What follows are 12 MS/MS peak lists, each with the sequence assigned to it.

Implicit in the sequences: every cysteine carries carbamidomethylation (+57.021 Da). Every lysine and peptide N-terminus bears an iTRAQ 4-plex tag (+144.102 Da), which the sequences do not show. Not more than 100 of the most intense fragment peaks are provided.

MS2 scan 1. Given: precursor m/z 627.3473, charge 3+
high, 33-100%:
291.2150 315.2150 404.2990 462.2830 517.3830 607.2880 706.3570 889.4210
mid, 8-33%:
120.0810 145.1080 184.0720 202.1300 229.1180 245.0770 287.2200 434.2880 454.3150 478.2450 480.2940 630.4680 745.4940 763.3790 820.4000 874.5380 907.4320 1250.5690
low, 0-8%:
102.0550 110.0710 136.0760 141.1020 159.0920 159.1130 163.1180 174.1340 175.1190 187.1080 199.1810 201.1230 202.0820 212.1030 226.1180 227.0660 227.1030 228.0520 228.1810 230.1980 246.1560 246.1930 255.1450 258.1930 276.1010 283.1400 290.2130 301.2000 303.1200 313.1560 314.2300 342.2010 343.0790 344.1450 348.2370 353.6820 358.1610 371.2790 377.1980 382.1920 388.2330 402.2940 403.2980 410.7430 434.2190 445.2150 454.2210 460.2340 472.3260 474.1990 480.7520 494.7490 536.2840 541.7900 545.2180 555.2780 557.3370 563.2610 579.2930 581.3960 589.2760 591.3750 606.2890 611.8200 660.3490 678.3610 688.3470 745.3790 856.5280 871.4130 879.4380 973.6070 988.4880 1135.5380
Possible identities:
#1 TMTEVGGSVEDLILK (prob. 0.99)
PTMs: only the fixed ones; Molecular formula: C76[13C]6H142N18[15N]2O27S; Precursor mass error: -0.8 ppm; Protein's organism: Mus musculus; Observed mass: 1879.020 Da
Ion assignments:
m/z 102.0550: immonium E
m/z 145.1080: whole tag
m/z 159.1130: int SV-CO
m/z 184.0720: int GGS-H2O
m/z 187.1080: int SV
m/z 201.1230: int EV-CO
m/z 202.0820: int GGS
m/z 227.0660: int ED-H2O
m/z 229.1180: int EV
m/z 245.0770: int ED
m/z 246.1560: b1
m/z 291.2150: y1
m/z 342.2010: int DLI
m/z 344.1450: int VED
m/z 358.1610: int EDL
m/z 377.1980: b2
m/z 404.2990: y2
m/z 460.2340: b3-H2O
m/z 478.2450: b3
m/z 517.3830: y3
m/z 579.2930: a4
m/z 589.2760: b4-H2O
m/z 607.2880: b4
m/z 630.4680: y4
m/z 678.3610: a5
m/z 688.3470: b5-H2O
m/z 706.3570: b5
m/z 745.4940: y5
m/z 763.3790: b6
m/z 820.4000: b7
m/z 856.5280: y6-H2O
m/z 874.5380: y6
m/z 879.4380: a8
m/z 889.4210: b8-H2O
m/z 907.4320: b8
m/z 973.6070: y7
m/z 988.4880: b9-H2O
m/z 1135.5380: b10
m/z 1250.5690: b11

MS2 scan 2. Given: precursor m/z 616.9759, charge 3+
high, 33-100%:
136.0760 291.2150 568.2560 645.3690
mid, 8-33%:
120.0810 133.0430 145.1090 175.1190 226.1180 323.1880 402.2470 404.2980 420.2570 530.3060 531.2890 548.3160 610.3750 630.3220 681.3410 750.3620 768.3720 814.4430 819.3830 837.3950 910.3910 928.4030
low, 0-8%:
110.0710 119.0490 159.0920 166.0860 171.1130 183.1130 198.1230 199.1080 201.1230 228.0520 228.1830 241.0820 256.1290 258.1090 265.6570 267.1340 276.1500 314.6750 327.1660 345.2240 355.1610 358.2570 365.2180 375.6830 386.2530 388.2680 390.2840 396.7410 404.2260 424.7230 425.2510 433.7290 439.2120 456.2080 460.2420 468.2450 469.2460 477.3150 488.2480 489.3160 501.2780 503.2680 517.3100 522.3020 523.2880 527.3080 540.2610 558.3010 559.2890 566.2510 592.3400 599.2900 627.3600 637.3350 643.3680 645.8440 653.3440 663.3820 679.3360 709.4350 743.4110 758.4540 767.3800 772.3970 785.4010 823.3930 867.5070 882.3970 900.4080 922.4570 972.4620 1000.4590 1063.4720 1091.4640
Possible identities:
#1 MYELSCYLPQEK (prob. 0.99)
PTMs: only the fixed ones; Molecular formula: C77[13C]6H129N17[15N]2O24S2; Precursor mass error: +0.9 ppm; Protein's organism: Mus musculus; Observed mass: 1847.906 Da
Ion assignments:
m/z 133.0430: immonium C(cam)
m/z 136.0760: immonium Y
m/z 145.1090: whole tag
m/z 183.1130: int LS-H2O
m/z 198.1230: int PQ-CO
m/z 201.1230: int LS
m/z 226.1180: int PQ
m/z 258.1090: int QE
m/z 265.6570: y3-H2O^2
m/z 276.1500: b1
m/z 291.2150: y1
m/z 314.6750: y4-NH3^2
m/z 323.1880: y4^2
m/z 355.1610: int PQE
m/z 402.2470: y2-H2O
m/z 420.2570: y2
m/z 439.2120: b2
m/z 468.2450: int LPQE
m/z 530.3060: y3-H2O
m/z 531.2890: y3-NH3
m/z 540.2610: a3
m/z 548.3160: y3
m/z 568.2560: b3
m/z 627.3600: y4-H2O
m/z 645.3690: y4
m/z 653.3440: a4
m/z 681.3410: b4
m/z 750.3620: b5-H2O
m/z 758.4540: y5
m/z 768.3720: b5
m/z 900.4080: a6
m/z 910.3910: b6-H2O
m/z 928.4030: b6
m/z 1063.4720: a7
m/z 1091.4640: b7

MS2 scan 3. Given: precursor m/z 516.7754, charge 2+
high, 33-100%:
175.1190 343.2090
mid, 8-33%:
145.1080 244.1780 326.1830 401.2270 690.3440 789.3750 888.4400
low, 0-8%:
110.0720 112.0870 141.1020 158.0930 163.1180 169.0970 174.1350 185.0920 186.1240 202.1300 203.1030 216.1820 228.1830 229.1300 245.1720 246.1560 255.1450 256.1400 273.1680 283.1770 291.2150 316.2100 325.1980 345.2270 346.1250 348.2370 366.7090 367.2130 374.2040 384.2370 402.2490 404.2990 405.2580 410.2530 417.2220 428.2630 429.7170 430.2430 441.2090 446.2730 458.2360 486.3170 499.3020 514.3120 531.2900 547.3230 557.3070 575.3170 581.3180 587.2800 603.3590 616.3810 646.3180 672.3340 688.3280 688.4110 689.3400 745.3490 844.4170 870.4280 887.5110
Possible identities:
#1 VTTEDPAR (prob. 0.99)
PTMs: only the fixed ones; Molecular formula: C40[13C]3H73N12[15N]O16; Precursor mass error: -0.7 ppm; Observed mass: 1031.536 Da
Ion assignments:
m/z 112.0870: immonium R-NH3
m/z 141.1020: int PA-CO
m/z 145.1080: whole tag
m/z 158.0930: y1-NH3
m/z 169.0970: int PA
m/z 175.1190: y1
m/z 185.0920: int TT-H2O
m/z 203.1030: int TT
m/z 216.1820: a1
m/z 229.1300: y2-NH3
m/z 244.1780: b1
m/z 246.1560: y2
m/z 325.1980: y3-H2O
m/z 326.1830: y3-NH3
m/z 343.2090: y3
m/z 345.2270: b2
m/z 346.1250: int TED
m/z 428.2630: b3-H2O
m/z 441.2090: y4-NH3
m/z 446.2730: b3
m/z 458.2360: y4
m/z 547.3230: a4
m/z 557.3070: b4-H2O
m/z 575.3170: b4
m/z 587.2800: y5
m/z 672.3340: b5-H2O
m/z 688.3280: y6
m/z 690.3440: b5
m/z 789.3750: y7

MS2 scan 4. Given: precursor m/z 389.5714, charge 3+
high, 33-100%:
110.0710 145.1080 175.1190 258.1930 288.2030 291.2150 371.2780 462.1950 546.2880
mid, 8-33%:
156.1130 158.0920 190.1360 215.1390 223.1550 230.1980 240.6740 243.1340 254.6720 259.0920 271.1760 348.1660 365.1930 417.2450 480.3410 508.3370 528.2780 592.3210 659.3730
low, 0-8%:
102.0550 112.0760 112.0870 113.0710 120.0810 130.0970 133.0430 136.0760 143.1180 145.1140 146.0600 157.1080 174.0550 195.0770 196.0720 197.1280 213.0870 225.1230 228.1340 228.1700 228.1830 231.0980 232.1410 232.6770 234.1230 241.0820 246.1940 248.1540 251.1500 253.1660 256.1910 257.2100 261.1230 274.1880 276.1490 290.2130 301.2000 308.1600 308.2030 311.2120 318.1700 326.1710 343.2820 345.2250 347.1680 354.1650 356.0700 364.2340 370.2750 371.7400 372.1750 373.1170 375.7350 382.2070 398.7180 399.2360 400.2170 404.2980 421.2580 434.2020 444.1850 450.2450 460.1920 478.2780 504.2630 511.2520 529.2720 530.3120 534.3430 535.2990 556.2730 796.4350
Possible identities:
#1 LLHIEELR (prob. 0.99)
PTMs: only the fixed ones; Molecular formula: C50[13C]3H91N14[15N]O14; Precursor mass error: -1.5 ppm; Protein's organism: Mus musculus; Observed mass: 1165.692 Da
Ion assignments:
m/z 102.0550: immonium E
m/z 110.0710: immonium H
m/z 112.0870: immonium R-NH3
m/z 145.1080: whole tag
m/z 157.1080: y1-H2O
m/z 158.0920: y1-NH3
m/z 175.1190: y1
m/z 215.1390: int IE-CO
m/z 223.1550: int LH-CO
m/z 225.1230: int IE-H2O
m/z 230.1980: a1
m/z 231.0980: int EE-CO
m/z 241.0820: int EE-H2O
m/z 243.1340: int IE
m/z 251.1500: int LH
m/z 254.6720: b3^2
m/z 258.1930: b1
m/z 259.0920: int EE
m/z 271.1760: y2-NH3
m/z 288.2030: y2
m/z 311.2120: b4^2
m/z 343.2820: a2
m/z 354.1650: int IEE-H2O
m/z 364.2340: int LHI
m/z 371.2780: b2
m/z 372.1750: int IEE
m/z 375.7350: b5^2
m/z 398.7180: y6^2
m/z 399.2360: y3-H2O
m/z 400.2170: y3-NH3
m/z 417.2450: y3
m/z 480.3410: a3
m/z 508.3370: b3
m/z 528.2780: y4-H2O
m/z 546.2880: y4
m/z 659.3730: y5
m/z 796.4350: y6

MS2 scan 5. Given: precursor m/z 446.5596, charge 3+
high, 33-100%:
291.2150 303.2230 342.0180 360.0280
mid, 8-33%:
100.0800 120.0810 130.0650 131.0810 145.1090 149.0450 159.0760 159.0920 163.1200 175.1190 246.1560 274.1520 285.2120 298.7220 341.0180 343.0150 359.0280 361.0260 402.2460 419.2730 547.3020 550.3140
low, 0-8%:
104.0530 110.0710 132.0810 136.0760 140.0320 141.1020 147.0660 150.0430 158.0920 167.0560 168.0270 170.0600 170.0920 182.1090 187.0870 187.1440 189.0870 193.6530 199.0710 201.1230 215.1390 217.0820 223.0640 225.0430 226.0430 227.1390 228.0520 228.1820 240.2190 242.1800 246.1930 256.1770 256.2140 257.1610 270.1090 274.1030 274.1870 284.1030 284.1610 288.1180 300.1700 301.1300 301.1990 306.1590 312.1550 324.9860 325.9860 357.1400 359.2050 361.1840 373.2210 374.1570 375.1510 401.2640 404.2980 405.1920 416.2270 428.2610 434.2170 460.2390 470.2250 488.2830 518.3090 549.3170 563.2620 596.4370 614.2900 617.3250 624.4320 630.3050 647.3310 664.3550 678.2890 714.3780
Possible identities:
#1 VDGM[+15.9949]DILCVR (prob. 0.90)
PTMs: oxidation on M4; Molecular formula: C52[13C]3H96N15[15N]O18S2; Precursor mass error: -2.3 ppm; Protein's organism: Mus musculus; Observed mass: 1336.657 Da
Ion assignments:
m/z 104.0530: immonium M
m/z 145.1090: whole tag
m/z 158.0920: y1-NH3
m/z 175.1190: y1
m/z 256.1770: y2-H2O
m/z 257.1610: y2-NH3
m/z 274.1520: y4^2
m/z 274.1870: y2
m/z 359.2050: b2
m/z 416.2270: b3
m/z 434.2170: y3
m/z 547.3020: y4
m/z 563.2620: b4
m/z 614.2900: b5-CH4SO
m/z 678.2890: b5

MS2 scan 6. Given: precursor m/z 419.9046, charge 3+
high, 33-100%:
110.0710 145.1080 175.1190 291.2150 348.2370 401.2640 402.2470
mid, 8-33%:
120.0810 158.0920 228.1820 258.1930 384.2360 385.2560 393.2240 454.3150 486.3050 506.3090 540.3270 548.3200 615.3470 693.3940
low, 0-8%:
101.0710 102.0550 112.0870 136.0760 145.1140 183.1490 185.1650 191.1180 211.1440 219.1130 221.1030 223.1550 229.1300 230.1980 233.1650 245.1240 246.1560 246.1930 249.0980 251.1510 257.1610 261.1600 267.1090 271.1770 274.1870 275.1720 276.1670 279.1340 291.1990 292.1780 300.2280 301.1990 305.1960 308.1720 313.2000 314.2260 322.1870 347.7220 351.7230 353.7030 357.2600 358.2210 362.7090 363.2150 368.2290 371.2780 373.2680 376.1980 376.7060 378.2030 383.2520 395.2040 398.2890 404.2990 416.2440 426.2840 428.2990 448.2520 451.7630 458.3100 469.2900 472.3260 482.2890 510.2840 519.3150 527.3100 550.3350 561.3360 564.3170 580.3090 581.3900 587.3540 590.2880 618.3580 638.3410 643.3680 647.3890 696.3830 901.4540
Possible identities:
#1 LVEEHLFAR (prob. 0.90)
PTMs: only the fixed ones; Molecular formula: C55[13C]3H92N15[15N]O15; Precursor mass error: -6.3 ppm; Protein's organism: Mus musculus; Observed mass: 1256.692 Da
Ion assignments:
m/z 102.0550: immonium E
m/z 110.0710: immonium H
m/z 112.0870: immonium R-NH3
m/z 120.0810: immonium F
m/z 145.1080: whole tag
m/z 158.0920: y1-NH3
m/z 175.1190: y1
m/z 229.1300: y2-NH3
m/z 230.1980: a1
m/z 246.1560: y2
m/z 258.1930: b1
m/z 322.1870: y5^2
m/z 357.2600: b2
m/z 376.1980: y3-NH3
m/z 376.7060: b5^2
m/z 393.2240: y3
m/z 458.3100: a3
m/z 486.3050: b3
m/z 506.3090: y4
m/z 587.3540: a4
m/z 615.3470: b4
m/z 643.3680: y5
m/z 901.4540: y7

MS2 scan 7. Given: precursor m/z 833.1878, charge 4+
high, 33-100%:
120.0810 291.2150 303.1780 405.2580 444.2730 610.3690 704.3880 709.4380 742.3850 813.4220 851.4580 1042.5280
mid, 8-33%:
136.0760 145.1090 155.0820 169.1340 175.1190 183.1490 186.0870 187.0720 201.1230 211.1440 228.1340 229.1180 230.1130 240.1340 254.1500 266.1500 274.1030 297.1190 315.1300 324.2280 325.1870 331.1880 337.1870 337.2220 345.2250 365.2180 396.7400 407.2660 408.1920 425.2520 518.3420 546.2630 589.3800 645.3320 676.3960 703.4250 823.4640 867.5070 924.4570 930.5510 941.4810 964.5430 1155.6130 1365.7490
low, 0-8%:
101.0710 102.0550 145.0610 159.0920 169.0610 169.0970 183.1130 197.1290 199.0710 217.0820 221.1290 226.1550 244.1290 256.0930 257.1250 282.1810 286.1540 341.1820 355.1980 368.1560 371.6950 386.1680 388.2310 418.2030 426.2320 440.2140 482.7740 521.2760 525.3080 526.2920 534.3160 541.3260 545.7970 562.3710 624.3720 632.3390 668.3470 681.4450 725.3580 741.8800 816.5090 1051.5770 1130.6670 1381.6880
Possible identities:
#1 WLPYFLSGESGVVEGQAPLLTQAPVQDQR (prob. 0.99)
PTMs: only the fixed ones; Molecular formula: C149[13C]3H233N38[15N]O45; Precursor mass error: +0.2 ppm; Protein's organism: Mus musculus; Observed mass: 3328.722 Da
Ion assignments:
m/z 101.0710: immonium Q
m/z 102.0550: immonium E
m/z 120.0810: immonium F
m/z 136.0760: immonium Y
m/z 145.0610: int SG
m/z 145.1090: whole tag
m/z 159.0920: immonium W
m/z 169.0610: int GE-H2O
m/z 169.0970: int AP
m/z 169.1340: int PV-CO
m/z 175.1190: y1
m/z 183.1130: int LS-H2O
m/z 183.1490: int LP-CO
m/z 186.0870: int GQ
m/z 187.0720: int GE
m/z 197.1290: int PV
m/z 199.0710: int ES-H2O
m/z 201.1230: int LS
m/z 211.1440: int LP
m/z 217.0820: int ES
m/z 228.1340: int VQ
m/z 229.1180: int VE
m/z 230.1130: int TQ
m/z 244.1290: int SGV
m/z 256.0930: int SGE-H2O
m/z 257.1250: int GQA
m/z 274.1030: int SGE
m/z 282.1810: int APL
m/z 286.1540: y2-NH3
m/z 297.1190: int EGQ-H2O
m/z 303.1780: y2
m/z 315.1300: int EGQ
m/z 324.2280: int PLL
m/z 325.1870: int PVQ
m/z 331.1880: b1
m/z 371.6950: y6^2
m/z 386.1680: int EGQA
m/z 408.1920: int PYF
m/z 418.2030: y3
m/z 440.2140: int PVQD
m/z 444.2730: b2
m/z 521.2760: int LPYF
m/z 541.3260: b3
m/z 546.2630: y4
m/z 624.3720: int PLLTQA
m/z 645.3320: y5
m/z 676.3960: a4
m/z 704.3880: b4
m/z 725.3580: y6-NH3
m/z 742.3850: y6
m/z 813.4220: y7
m/z 823.4640: a5
m/z 851.4580: b5
m/z 924.4570: y8-NH3
m/z 941.4810: y8
m/z 964.5430: b6
m/z 1042.5280: y9
m/z 1051.5770: b7
m/z 1155.6130: y10
m/z 1365.7490: y12
m/z 1381.6880: b11

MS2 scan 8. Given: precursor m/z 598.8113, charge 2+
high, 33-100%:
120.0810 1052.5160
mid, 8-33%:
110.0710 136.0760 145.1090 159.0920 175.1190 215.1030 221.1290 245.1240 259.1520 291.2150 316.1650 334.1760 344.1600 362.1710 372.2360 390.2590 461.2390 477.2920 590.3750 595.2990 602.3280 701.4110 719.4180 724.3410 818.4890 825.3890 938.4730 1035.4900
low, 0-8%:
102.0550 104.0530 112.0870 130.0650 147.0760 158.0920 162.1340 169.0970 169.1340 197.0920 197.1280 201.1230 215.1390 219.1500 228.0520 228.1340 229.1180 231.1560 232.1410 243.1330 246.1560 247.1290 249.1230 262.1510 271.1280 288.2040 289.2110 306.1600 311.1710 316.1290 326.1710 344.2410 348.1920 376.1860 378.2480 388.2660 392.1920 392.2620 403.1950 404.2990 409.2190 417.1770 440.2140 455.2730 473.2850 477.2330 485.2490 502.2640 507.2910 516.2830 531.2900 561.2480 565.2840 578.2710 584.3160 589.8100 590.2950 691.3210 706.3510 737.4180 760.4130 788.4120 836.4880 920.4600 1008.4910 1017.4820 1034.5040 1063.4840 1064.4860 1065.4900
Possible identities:
#1 NLTEWFSR (prob. 0.99)
PTMs: only the fixed ones; Molecular formula: C52[13C]3H81N14[15N]O15; Precursor mass error: -2.3 ppm; Protein's organism: Mus musculus; Observed mass: 1195.608 Da
Ion assignments:
m/z 102.0550: immonium E
m/z 112.0870: immonium R-NH3
m/z 120.0810: immonium F
m/z 145.1090: whole tag
m/z 158.0920: y1-NH3
m/z 159.0920: immonium W
m/z 175.1190: y1
m/z 231.1560: a1
m/z 245.1240: y2-NH3
m/z 259.1520: b1
m/z 262.1510: y2
m/z 344.2410: a2
m/z 372.2360: b2
m/z 392.1920: y3-NH3
m/z 409.2190: y3
m/z 417.1770: int TEW
m/z 455.2730: b3-H2O
m/z 473.2850: b3
m/z 578.2710: y4-NH3
m/z 584.3160: b4-H2O
m/z 589.8100: precursor-H2O^2
m/z 590.2950: precursor-NH3^2
m/z 595.2990: y4
m/z 602.3280: b4
m/z 724.3410: y5
m/z 760.4130: a5
m/z 788.4120: b5
m/z 825.3890: y6
m/z 920.4600: y7-H2O
m/z 938.4730: y7

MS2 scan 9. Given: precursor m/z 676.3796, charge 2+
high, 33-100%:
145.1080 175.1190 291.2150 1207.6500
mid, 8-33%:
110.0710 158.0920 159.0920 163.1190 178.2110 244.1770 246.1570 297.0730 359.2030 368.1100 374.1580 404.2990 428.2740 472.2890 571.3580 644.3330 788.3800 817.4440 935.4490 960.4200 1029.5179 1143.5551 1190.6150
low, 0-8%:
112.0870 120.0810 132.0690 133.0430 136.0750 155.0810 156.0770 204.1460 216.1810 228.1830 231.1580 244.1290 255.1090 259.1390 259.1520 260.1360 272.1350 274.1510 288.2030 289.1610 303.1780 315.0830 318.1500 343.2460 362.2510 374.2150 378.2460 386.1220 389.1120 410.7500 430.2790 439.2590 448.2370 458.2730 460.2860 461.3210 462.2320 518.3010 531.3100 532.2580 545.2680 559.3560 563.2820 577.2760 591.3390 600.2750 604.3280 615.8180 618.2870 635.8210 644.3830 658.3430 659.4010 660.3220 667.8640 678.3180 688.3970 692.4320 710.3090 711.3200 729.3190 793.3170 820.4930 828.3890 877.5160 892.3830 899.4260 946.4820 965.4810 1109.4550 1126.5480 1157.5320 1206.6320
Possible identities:
#1 KFGAQGWNR (prob. 0.99)
PTMs: only the fixed ones; Molecular formula: C56[13C]6H94N18[15N]2O14; Precursor mass error: +3.4 ppm; Protein's organism: Mus musculus; Observed mass: 1350.745 Da
Ion assignments:
m/z 112.0870: immonium R-NH3
m/z 120.0810: immonium F
m/z 145.1080: whole tag
m/z 158.0920: y1-NH3
m/z 159.0920: immonium W
m/z 175.1190: y1
m/z 272.1350: y2-NH3
m/z 289.1610: y2
m/z 410.7500: b5^2
m/z 439.2590: b6^2
m/z 532.2580: y4
m/z 660.3220: y5
m/z 667.8640: precursor-NH3^2
m/z 692.4320: b4
m/z 788.3800: y7
m/z 820.4930: b5
m/z 877.5160: b6
m/z 935.4490: y8

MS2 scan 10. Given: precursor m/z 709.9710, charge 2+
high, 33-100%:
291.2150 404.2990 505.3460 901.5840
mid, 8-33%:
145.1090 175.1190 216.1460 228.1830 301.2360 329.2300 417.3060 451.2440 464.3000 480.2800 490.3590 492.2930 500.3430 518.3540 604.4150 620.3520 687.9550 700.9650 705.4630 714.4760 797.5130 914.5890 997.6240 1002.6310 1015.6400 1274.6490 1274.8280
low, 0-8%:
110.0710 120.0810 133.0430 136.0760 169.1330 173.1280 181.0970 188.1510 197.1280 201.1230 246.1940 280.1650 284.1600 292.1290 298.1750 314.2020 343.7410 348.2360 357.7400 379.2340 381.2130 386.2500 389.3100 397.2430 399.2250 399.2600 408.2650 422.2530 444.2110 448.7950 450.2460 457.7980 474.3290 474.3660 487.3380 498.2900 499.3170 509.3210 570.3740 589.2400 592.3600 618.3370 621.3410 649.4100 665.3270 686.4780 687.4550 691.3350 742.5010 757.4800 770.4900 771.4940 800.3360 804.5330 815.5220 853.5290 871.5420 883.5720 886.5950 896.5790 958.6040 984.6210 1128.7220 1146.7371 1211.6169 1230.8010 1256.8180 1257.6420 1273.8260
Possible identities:
#1 KTPVTVTLK (prob. 0.99)
PTMs: only the fixed ones; Molecular formula: C57[13C]9H119N14[15N]3O16; Precursor mass error: +2.9 ppm; Protein's organism: Mus musculus; Observed mass: 1417.927 Da
Ion assignments:
m/z 145.1090: whole tag
m/z 169.1330: int PV-CO
m/z 173.1280: int VT-CO
m/z 197.1280: int PV
m/z 201.1230: int VT
m/z 280.1650: int TPV-H2O
m/z 291.2150: y1
m/z 298.1750: int TPV
m/z 357.7400: b4^2
m/z 389.3100: a1
m/z 397.2430: int PVTV
m/z 399.2250: int TPVT
m/z 399.2600: b5-H2O^2
m/z 404.2990: y2
m/z 408.2650: b5^2
m/z 417.3060: b1
m/z 448.7950: b6-H2O^2
m/z 457.7980: b6^2
m/z 487.3380: y3-H2O
m/z 490.3590: a2
m/z 498.2900: int PVTVT
m/z 499.3170: b7-H2O^2
m/z 500.3430: b2-H2O
m/z 505.3460: y3
m/z 518.3540: b2
m/z 604.4150: y4
m/z 686.4780: a4
m/z 687.4550: y5-H2O
m/z 700.9650: precursor-H2O^2
m/z 705.4630: y5
m/z 714.4760: b4
m/z 797.5130: b5-H2O
m/z 804.5330: y6
m/z 815.5220: b5
m/z 883.5720: y7-H2O
m/z 886.5950: a6
m/z 896.5790: b6-H2O
m/z 901.5840: y7
m/z 914.5890: b6
m/z 984.6210: y8-H2O
m/z 997.6240: b7-H2O
m/z 1002.6310: y8
m/z 1015.6400: b7
m/z 1128.7220: b8

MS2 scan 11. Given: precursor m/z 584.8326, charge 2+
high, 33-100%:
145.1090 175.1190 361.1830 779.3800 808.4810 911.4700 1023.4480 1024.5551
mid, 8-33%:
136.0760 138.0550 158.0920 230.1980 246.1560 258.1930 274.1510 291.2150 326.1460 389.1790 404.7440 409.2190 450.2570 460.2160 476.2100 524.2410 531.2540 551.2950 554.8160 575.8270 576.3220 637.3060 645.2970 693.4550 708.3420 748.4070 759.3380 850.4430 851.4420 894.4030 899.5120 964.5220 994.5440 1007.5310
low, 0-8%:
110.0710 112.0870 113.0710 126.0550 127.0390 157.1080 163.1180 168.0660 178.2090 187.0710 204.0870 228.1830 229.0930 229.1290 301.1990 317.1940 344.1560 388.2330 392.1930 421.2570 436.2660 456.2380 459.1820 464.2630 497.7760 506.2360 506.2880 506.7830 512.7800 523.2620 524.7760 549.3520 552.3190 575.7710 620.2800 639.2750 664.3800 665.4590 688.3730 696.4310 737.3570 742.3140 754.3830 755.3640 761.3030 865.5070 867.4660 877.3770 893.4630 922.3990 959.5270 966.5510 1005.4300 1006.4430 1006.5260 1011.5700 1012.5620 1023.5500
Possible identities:
#1 IYKDGER (prob. 0.99)
PTMs: only the fixed ones; Molecular formula: C46[13C]6H85N13[15N]2O15; Precursor mass error: +1.3 ppm; Protein's organism: Mus musculus; Observed mass: 1167.651 Da
Ion assignments:
m/z 112.0870: immonium R-NH3
m/z 136.0760: immonium Y
m/z 145.1090: whole tag
m/z 157.1080: y1-H2O
m/z 158.0920: y1-NH3
m/z 175.1190: y1
m/z 230.1980: a1
m/z 258.1930: b1
m/z 344.1560: y3-NH3
m/z 361.1830: y3
m/z 404.7440: b4^2
m/z 421.2570: b2
m/z 456.2380: y6^2
m/z 459.1820: y4-NH3
m/z 476.2100: y4
m/z 497.7760: b6^2
m/z 551.2950: int YKD
m/z 575.8270: precursor-H2O^2
m/z 576.3220: precursor-NH3^2
m/z 665.4590: a3
m/z 693.4550: b3
m/z 748.4070: y5
m/z 808.4810: b4
m/z 865.5070: b5
m/z 893.4630: y6-H2O
m/z 911.4700: y6
m/z 966.5510: a6
m/z 994.5440: b6

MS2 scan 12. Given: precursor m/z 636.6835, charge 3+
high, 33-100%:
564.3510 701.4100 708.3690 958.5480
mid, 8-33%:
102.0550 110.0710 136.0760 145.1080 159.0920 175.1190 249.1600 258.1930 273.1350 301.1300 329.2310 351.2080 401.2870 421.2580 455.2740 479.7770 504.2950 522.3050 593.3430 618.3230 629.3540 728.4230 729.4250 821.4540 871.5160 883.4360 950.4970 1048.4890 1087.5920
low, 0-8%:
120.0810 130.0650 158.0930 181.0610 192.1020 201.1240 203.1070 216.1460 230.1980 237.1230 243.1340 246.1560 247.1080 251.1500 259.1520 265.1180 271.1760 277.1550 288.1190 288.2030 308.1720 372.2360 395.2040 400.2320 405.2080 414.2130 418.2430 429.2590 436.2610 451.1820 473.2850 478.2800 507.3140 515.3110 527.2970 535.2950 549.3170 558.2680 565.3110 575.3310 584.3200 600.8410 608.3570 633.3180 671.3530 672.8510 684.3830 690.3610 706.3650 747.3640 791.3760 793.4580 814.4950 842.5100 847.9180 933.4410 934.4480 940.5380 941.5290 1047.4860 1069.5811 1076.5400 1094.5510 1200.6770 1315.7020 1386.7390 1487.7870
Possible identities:
#1 LYTADLESGLHYLLR (prob. 0.99)
PTMs: only the fixed ones; Molecular formula: C85[13C]3H138N21[15N]O25; Precursor mass error: +0.6 ppm; Protein's organism: Mus musculus; Observed mass: 1907.029 Da
Ion assignments:
m/z 102.0550: immonium E
m/z 110.0710: immonium H
m/z 136.0760: immonium Y
m/z 145.1080: whole tag
m/z 158.0930: y1-NH3
m/z 175.1190: y1
m/z 230.1980: a1
m/z 237.1230: int YT-CO
m/z 243.1340: int LE
m/z 247.1080: int YT-H2O
m/z 249.1600: int YL-CO
m/z 251.1500: int LH
m/z 258.1930: b1
m/z 265.1180: int YT
m/z 271.1760: y2-NH3
m/z 273.1350: int HY-CO
m/z 277.1550: int YL
m/z 288.1190: int TAD
m/z 288.2030: y2
m/z 301.1300: int HY
m/z 308.1720: int GLH
m/z 351.2080: y5^2
m/z 395.2040: int SGLH
m/z 401.2870: y3
m/z 414.2130: int LHY
m/z 421.2580: b2
m/z 436.2610: y7^2
m/z 451.1820: int YTAD
m/z 479.7770: y8^2
m/z 504.2950: b3-H2O
m/z 522.3050: b3
m/z 527.2970: int LHYL
m/z 535.2950: y9-H2O^2
m/z 564.3510: y4
m/z 575.3310: b4-H2O
m/z 593.3430: b4
m/z 600.8410: y10^2
m/z 672.8510: b11^2
m/z 684.3830: y5-NH3
m/z 690.3610: b5-H2O
m/z 701.4100: y5
m/z 708.3690: b5
m/z 793.4580: a6
m/z 814.4950: y6
m/z 821.4540: b6
m/z 871.5160: y7
m/z 940.5380: y8-H2O
m/z 941.5290: y8-NH3
m/z 950.4970: b7
m/z 958.5480: y8
m/z 1069.5811: y9-H2O
m/z 1076.5400: b9-H2O
m/z 1087.5920: y9
m/z 1094.5510: b9
m/z 1200.6770: y10
m/z 1315.7020: y11
m/z 1386.7390: y12
m/z 1487.7870: y13

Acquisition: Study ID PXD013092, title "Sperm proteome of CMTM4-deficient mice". Source organism: Mus musculus. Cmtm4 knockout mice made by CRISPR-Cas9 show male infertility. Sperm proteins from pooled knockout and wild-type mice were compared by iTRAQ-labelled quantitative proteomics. Sample conditions: material: sperm; itraq mix: Cmtm4 knockout and wild type. Protease used: trypsin. Which instrument? Q Exactive.